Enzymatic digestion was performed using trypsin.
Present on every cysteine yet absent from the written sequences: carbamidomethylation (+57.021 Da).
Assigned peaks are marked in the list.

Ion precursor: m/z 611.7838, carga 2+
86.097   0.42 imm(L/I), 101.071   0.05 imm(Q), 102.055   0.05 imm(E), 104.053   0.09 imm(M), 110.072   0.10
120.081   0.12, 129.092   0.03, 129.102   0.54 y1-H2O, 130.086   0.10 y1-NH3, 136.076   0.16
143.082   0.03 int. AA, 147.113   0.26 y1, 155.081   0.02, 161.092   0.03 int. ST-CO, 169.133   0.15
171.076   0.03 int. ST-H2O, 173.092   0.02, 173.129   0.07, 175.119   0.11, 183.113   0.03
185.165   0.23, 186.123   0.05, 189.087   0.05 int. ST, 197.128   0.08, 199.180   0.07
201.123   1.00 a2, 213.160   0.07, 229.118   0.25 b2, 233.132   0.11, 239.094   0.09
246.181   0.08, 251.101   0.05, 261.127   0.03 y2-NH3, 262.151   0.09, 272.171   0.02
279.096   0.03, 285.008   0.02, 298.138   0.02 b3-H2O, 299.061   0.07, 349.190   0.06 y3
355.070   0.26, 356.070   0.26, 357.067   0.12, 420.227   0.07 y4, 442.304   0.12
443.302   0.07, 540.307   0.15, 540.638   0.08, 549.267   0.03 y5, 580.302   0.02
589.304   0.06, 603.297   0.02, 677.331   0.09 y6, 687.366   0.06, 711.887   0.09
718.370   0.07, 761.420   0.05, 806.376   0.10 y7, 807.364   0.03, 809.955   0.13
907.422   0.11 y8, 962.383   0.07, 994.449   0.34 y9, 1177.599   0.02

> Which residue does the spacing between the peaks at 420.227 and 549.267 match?
Gap 129.040: glutamate (E), residue mass 129.043.

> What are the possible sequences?
1. DISTEQEAAMK - 0.99

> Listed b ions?
b2.